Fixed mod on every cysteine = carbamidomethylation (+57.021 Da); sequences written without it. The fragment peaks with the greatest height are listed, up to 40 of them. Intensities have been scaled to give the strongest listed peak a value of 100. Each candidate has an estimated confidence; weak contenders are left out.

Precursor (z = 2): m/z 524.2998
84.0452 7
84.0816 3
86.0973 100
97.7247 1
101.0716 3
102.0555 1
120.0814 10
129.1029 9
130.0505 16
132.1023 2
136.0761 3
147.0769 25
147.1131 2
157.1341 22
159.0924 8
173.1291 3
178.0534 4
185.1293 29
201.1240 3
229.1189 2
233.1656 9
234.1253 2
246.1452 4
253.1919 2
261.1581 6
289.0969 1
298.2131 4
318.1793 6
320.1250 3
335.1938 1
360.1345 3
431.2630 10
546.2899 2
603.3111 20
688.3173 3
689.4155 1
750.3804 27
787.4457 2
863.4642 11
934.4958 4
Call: LAIFGDLGNK
Posterior probability: 0.99
Competing matches: -
Modified residues: none; Precursor error: +8.6 ppm; Bond coverage: 9 of 9; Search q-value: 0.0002
Peak annotations: 84.0816 [imm. K-NH3]; 86.0973 [imm. L/I]; 120.0814 [imm. F]; 129.1029 [y1-H2O]; 147.1131 [y1]; 157.1341 [a2]; 185.1293 [b2]; 201.1240 [int(DL-CO)]; 229.1189 [int(DL)]; 261.1581 [y2]; 298.2131 [b3]; 318.1793 [y3]; 320.1250 [int(FGD)]; 431.2630 [y4]; 546.2899 [y5]; 603.3111 [y6]; 750.3804 [y7]; 863.4642 [y8]; 934.4958 [y9]

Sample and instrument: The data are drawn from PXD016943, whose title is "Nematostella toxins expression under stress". Sample: Nematostella vectensis. Experimental condition: material: whole polyps (3 females pooled); strain: North Carolina population; treatment: control (20 °C, normal conditions). Proteolysis was carried out with trypsin. Fragmentation: HCD; instrument: Q Exactive.